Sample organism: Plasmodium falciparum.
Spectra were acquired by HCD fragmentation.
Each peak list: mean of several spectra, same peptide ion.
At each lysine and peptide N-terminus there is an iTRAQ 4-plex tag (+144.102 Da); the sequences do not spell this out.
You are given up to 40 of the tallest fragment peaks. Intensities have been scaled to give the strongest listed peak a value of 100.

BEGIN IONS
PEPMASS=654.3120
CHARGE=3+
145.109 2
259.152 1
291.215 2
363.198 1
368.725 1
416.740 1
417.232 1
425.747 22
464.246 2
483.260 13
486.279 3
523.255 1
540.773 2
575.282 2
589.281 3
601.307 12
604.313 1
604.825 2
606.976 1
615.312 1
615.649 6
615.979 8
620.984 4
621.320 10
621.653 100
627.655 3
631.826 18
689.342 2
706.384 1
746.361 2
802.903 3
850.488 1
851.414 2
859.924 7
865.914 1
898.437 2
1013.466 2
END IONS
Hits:
#1 NLNDIS(+79.97)DDNKTSTR - secure
Modifications: phosphorylation on S6; Formula: C70[13C]6H130N23[15N]2O33P; Monoisotopic mass: 1959.9142 Da; Matched intensity: 78%; Bond coverage: 9 of 13
Explained peaks:
363.198  y3
464.246  y4
368.725  y5(2+)
850.488  y6
425.747  y6(2+)
483.260  y7(2+)
540.773  y8(2+)
259.152  b1
486.279  b3
601.307  b4
416.740  y6-18(2+)
417.232  y6-17(2+)
575.282  y9-98(2+)
631.826  y10-98(2+)
689.342  y11-98(2+)
746.361  y12-98(2+)
802.903  y13-98(2+)
898.437  b7-98
1013.466  b8-98
621.653  precursor-98(3+)
145.109  intact tag